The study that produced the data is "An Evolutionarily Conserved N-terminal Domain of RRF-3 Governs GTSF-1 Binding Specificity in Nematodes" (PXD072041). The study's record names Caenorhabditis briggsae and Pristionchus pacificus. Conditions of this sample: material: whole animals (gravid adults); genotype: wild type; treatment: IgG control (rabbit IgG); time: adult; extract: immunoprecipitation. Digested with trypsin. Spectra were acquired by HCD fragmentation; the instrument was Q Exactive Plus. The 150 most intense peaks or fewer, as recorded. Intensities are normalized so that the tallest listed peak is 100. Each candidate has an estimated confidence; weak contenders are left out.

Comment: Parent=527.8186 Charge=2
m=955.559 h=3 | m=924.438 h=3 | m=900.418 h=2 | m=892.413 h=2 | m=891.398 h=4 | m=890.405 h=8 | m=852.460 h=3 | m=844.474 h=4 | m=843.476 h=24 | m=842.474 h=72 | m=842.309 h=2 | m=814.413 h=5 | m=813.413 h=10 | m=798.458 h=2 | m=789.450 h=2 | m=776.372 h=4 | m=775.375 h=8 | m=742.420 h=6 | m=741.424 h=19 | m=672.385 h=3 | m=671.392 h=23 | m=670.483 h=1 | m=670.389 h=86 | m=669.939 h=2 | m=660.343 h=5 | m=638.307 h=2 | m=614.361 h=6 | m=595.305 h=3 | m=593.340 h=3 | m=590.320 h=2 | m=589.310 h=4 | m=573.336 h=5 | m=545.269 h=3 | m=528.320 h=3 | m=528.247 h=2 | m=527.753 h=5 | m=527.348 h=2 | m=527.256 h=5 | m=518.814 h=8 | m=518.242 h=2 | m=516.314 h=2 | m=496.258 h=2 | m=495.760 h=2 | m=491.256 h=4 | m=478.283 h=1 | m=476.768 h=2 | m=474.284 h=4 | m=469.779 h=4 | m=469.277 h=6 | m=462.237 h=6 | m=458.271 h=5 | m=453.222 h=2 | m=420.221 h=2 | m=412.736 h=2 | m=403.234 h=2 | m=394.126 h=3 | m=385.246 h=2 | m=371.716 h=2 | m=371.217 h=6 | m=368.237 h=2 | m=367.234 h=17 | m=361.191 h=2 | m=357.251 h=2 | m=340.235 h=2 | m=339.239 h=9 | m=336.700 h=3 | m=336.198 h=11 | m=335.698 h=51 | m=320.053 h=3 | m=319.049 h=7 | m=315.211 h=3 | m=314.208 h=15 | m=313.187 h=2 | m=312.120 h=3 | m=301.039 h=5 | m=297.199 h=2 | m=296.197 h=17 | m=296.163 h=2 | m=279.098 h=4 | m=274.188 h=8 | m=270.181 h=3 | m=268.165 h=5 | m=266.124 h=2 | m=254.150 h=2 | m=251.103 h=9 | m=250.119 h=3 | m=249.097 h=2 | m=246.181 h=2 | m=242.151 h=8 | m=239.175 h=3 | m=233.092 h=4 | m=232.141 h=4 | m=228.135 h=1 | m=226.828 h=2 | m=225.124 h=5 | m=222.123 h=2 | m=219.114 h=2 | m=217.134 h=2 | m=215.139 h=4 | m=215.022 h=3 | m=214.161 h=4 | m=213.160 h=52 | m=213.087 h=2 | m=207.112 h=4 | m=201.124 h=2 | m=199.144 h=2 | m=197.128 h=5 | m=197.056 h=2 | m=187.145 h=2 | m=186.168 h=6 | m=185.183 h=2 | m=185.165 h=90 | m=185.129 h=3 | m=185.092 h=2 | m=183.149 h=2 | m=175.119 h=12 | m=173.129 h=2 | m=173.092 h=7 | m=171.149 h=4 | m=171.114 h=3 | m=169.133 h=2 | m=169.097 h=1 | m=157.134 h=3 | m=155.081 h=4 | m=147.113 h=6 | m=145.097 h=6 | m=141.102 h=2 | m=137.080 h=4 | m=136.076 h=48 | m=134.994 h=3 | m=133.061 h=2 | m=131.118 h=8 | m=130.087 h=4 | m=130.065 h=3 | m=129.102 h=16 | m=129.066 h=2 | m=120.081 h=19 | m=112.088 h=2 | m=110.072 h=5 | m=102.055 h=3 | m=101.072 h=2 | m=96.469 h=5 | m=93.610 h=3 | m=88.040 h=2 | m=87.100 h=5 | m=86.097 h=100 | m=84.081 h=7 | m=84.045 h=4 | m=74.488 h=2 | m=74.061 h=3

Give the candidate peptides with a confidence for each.
VLTAPGLEVR, very high, 99%

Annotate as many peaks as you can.
imm T: 74.061
imm E-H2O: 84.045
imm L/I: 86.097
imm L/I isotope: 87.100
imm E: 102.055
imm R-NH3: 112.088
AP-CO internal: 141.102
TA-CO internal: 145.097
PG internal: 155.081
AP internal: 169.097
GL internal: 171.114
TA internal: 173.092
y1: 175.119
a2: 185.165
a2 isotope: 186.168
LT-CO internal: 187.145
LT-H2O internal: 197.128
b2: 213.160
b2 isotope: 214.161
LT internal: 215.139
PGL internal: 268.165
y2: 274.188
b3-H2O: 296.197
b3-H2O isotope: 297.199
b3: 314.208
b3 isotope: 315.211
y6++: 335.698
y6++ isotope: 336.198
y6++ 2nd isotope: 336.700
a4: 357.251
b4-H2O: 367.234
b4-H2O isotope: 368.237
y7++: 371.217
y7++ isotope: 371.716
b4: 385.246
y3: 403.234
y8-H2O++: 412.736
y9-H2O++: 469.277
y9-H2O++ isotope: 469.779
y9++: 478.283
y4: 516.314
prec-H2O++: 518.814
y5: 573.336
y6: 670.389
y6 isotope: 671.392
y7: 741.424
y8: 842.474
y8 isotope: 843.476
y8 2nd isotope: 844.474
y9: 955.559

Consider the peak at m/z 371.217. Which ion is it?
Assignment for m/z 371.217: y7++, i.e. the last 7 residues (APGLEVR), charge 2+.

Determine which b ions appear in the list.
b2, b3 and b4.